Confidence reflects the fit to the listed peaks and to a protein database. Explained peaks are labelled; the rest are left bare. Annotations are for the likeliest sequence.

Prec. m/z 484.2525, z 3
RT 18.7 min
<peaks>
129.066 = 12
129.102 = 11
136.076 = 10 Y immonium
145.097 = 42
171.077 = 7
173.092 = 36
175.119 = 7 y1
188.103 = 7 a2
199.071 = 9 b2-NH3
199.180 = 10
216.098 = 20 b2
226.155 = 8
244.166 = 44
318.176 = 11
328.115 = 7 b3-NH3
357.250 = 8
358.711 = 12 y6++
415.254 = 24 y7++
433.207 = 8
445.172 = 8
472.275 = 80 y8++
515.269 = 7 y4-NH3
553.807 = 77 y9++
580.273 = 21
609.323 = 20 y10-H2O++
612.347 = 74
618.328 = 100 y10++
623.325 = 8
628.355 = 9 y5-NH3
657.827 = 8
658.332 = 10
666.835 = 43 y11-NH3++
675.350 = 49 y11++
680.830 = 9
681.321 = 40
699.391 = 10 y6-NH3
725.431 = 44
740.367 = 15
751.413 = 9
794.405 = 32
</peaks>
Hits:
1. TNEYNLALSNRR (99%)
Modifications: none; Formula: C60H99N21O21; Error: +2.2 ppm; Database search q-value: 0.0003; Neutral mass: 1449.736 Da; Order taken from the database: A7-R11

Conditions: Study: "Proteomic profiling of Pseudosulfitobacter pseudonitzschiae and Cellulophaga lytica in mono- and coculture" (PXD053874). Organisms in this study: Cellulophaga lytica and Pseudosulfitobacter pseudonitzschiae. Cells harvested from RMAR agar plates, lysed in SDS/DTT buffer by sonication, digested using protein aggregation capture on microparticles; nano-LC (nLC1000) Orbitrap Exploris 480 data-dependent MS/MS, label-free quantification with MaxQuant. Recorded for this sample: material: cells from agar colonies; medium: RMAR agar (1.2% agar). Digest: trypsin. Fragment spectra were generated by HCD and measured on Orbitrap Exploris 480.